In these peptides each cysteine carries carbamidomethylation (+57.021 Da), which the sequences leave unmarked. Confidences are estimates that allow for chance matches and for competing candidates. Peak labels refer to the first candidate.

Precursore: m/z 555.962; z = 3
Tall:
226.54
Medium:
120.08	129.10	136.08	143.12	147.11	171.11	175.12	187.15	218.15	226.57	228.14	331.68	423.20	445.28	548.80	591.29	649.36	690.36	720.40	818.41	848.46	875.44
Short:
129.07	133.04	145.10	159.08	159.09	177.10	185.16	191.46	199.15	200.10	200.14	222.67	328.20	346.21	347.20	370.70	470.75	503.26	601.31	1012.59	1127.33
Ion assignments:
ion	m/z
y1 +K	147.11
y2 +A	218.15
y3 +Q	346.21
y4 +V	445.28
y6 +GF	649.36
y7 +A	720.40
y9 +GA	848.46
b2 +VA	171.11
b4 +DH	423.20
b6 +PA	591.29
b7 +V	690.36
b8 +Q	818.41
b9 +G	875.44
y1-H2O	129.10
y2-H2O	200.14
y3-H2O	328.20
a2	143.12
GAA internal	200.10
imm. F	120.08
Rank 1: VADHPAVQGAAGFVQAK [near certain, 99%]
Modifications: none
Molecular formula: C74H116N22O22
Matched intensity: 48%
Backbone bonds with an ion: 12 of 16
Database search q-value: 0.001
Order not fixed by the main ion series: V1-A2, D3-H4, P5-A6, G12-F13

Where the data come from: Conditions of this sample: material: tomb wall material. Protein cleavage by trypsin. The fragmentation method was HCD, and the measurements were made on Orbitrap Exploris 480.